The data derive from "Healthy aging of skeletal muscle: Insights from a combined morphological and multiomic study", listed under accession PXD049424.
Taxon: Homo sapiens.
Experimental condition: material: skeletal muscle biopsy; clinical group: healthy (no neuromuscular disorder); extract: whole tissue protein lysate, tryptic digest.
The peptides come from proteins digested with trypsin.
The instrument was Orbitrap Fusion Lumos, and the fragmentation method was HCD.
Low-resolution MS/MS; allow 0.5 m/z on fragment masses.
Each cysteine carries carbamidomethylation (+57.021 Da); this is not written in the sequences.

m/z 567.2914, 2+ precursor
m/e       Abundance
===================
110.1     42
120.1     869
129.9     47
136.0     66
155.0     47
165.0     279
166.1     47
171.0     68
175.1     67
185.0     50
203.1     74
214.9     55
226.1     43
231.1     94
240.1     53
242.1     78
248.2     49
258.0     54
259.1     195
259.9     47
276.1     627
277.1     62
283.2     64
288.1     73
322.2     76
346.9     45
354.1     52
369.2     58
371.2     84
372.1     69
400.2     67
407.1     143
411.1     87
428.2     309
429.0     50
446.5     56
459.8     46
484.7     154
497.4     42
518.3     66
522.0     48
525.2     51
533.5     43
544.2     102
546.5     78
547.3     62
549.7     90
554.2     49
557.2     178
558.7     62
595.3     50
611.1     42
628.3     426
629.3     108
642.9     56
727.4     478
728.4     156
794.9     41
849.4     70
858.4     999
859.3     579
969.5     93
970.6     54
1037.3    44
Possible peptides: {"FQMVAEGPVR": "99%"}
Modifications: none | Mass error: -1.5 ppm | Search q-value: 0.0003 | From protein: Obscurin (OBSCN, Q5VST9) | Species: Homo sapiens | Residues the ladder does not order: F1-Q2, P8-V9
Fragment assignments:
858.4 y8
276.1 b2
859.3 y8 iso1
727.4 y7
628.3 y6
428.2 y4
259.1 b2-NH3
557.2 y5
728.4 y7 iso1
484.7 y9-H2O++
407.1 b3
629.3 y6 iso1
969.5 y9-NH3
371.2 y3
175.1 y1
258.0 b2-H2O
970.6 y9-NH3 iso1
248.2 a2